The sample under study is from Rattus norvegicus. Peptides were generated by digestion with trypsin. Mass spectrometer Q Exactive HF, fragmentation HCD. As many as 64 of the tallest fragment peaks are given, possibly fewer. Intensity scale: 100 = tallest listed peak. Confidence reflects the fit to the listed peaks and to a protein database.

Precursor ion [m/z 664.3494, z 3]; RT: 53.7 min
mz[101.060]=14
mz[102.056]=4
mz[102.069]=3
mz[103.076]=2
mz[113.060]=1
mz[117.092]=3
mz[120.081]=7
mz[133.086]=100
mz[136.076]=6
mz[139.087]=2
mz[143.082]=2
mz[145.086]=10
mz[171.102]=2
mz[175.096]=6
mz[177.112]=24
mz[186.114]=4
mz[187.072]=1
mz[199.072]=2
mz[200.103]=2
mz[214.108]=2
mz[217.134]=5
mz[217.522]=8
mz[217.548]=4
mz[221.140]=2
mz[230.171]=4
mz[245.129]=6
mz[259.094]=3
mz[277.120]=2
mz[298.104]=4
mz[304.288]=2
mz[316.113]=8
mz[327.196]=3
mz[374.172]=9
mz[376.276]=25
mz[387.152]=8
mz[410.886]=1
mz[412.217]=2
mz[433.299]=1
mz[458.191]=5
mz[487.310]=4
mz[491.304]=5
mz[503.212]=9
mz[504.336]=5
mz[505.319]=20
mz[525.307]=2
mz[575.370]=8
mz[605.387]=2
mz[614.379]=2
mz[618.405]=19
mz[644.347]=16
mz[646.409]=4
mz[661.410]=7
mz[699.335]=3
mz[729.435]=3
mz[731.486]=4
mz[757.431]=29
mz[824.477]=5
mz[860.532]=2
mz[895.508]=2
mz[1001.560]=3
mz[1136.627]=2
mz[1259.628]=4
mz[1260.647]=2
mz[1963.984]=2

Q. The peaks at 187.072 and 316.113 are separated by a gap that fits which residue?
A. Gap 129.041: glutamate (E), residue mass 129.043.

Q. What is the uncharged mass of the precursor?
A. The calculation (m/z − 1.00728) × 3 returns 1990.026 Da.

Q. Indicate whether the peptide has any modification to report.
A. Yes. On the peptide: acetylation on the N-terminus and a TMT 6/10/11-plex tag on K17.

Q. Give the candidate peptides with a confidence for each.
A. (ac)-GSEAAQLLEAADFAAQK(tmt)
Reliability: near certain

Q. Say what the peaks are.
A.
y1: 376.276
y2: 504.336
y3: 575.370
y4: 646.409
b2: 187.072
b3: 316.113
b4: 387.152
b5: 458.191
b7: 699.335
y2-NH3: 487.310
b3-H2O: 298.104
imm(E): 102.056
imm(F): 120.081
tag ion: 230.171

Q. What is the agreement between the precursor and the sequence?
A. The calculated m/z is 664.3476, so the error is +2.7 ppm.

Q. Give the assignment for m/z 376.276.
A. The peak at m/z 376.276 is assigned to y1, which represents the last residue (K), charge 1+.